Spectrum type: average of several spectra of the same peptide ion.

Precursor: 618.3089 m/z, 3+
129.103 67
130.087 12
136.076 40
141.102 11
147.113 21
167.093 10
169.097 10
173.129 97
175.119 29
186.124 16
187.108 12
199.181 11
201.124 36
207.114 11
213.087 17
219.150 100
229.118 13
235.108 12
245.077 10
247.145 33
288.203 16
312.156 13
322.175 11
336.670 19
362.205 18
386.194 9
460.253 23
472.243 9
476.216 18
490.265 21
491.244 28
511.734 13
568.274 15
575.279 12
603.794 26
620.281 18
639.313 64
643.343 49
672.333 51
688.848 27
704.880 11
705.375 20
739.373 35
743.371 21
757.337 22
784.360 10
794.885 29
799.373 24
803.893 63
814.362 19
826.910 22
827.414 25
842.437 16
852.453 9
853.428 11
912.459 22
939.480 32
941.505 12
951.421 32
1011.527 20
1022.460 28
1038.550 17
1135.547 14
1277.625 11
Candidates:
* FVETVAALAHH(cam)EGMGAR (55%)
* FVETVAALAH(cam)HEGMGAR (40%)
The site of the modification is ambiguous.
Source protein: Cytosine deaminase (codA, P25524)
What each peak is for the first candidate:
129.103 67 unassigned
130.087 12 unassigned
136.076 40 unassigned
141.102 11 unassigned
147.113 21 unassigned
167.093 10 unassigned
169.097 10 unassigned
173.129 97 unassigned
175.119 29 y1
186.124 16 unassigned
187.108 12 unassigned
199.181 11 unassigned
201.124 36 unassigned
207.114 11 unassigned
213.087 17 unassigned
219.150 100 a2
229.118 13 unassigned
235.108 12 unassigned
245.077 10 unassigned
247.145 33 b2
288.203 16 unassigned
312.156 13 unassigned
322.175 11 unassigned
336.670 19 unassigned
362.205 18 unassigned
386.194 9 unassigned
460.253 23 unassigned
472.243 9 unassigned
476.216 18 y8++
490.265 21 unassigned
491.244 28 y5
511.734 13 y9++
568.274 15 y10++
575.279 12 unassigned
603.794 26 y11++
620.281 18 y6
639.313 64 y12++
643.343 49 unassigned
672.333 51 unassigned
688.848 27 y13++
704.880 11 unassigned
705.375 20 unassigned
739.373 35 y14++
743.371 21 unassigned
757.337 22 unassigned
784.360 10 unassigned
794.885 29 y15-H2O++
799.373 24 unassigned
803.893 63 y15++
814.362 19 y7
826.910 22 unassigned
827.414 25 unassigned
842.437 16 unassigned
852.453 9 unassigned
853.428 11 y16++
912.459 22 unassigned
939.480 32 unassigned
941.505 12 unassigned
951.421 32 y8
1011.527 20 unassigned
1022.460 28 y9
1038.550 17 unassigned
1135.547 14 y10
1277.625 11 y12

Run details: The sample is from Escherichia coli. Fragment ions were generated by HCD.